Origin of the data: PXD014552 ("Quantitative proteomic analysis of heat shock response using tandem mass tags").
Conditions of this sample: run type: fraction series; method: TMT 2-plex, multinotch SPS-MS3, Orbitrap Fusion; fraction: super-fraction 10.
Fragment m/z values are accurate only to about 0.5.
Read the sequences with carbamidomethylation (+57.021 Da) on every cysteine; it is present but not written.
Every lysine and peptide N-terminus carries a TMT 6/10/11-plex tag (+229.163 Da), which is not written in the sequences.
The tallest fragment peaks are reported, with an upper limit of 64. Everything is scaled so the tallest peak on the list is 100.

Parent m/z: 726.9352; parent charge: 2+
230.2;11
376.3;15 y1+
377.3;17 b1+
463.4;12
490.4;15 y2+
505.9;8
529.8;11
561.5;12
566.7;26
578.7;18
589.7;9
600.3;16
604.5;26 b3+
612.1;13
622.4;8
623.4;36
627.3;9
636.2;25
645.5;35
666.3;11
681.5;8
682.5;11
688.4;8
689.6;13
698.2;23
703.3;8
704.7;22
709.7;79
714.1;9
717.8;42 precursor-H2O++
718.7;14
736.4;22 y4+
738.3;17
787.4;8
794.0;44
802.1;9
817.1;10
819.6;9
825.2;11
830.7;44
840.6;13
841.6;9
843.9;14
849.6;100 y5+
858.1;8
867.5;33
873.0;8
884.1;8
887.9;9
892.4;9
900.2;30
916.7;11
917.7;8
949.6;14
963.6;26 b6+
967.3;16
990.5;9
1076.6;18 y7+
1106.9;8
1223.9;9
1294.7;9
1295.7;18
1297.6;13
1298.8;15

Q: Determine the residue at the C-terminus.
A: Lysine, i.e. K.

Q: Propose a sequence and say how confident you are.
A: FQVLM(ox)VNK (prob. 99%)